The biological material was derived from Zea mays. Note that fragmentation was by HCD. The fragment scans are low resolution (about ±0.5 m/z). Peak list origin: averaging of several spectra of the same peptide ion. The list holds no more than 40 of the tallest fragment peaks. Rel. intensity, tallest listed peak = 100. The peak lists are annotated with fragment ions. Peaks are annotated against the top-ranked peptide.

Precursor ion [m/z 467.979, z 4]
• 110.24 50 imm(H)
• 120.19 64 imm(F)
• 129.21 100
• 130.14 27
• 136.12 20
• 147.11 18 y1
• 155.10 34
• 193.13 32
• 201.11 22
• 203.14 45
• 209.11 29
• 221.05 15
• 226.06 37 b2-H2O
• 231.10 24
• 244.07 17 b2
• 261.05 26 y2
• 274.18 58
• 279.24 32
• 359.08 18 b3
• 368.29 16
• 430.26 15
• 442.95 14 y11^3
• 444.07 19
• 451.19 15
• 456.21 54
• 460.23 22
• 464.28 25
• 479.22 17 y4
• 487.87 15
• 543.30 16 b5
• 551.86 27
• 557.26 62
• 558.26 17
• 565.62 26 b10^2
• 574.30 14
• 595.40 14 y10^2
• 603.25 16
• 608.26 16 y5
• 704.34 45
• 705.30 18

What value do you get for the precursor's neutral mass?
That works out to 1867.887 Da: (m/z − 1.00728) × 4.

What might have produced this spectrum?
DKDLAHIEAHMEAFNK - 99%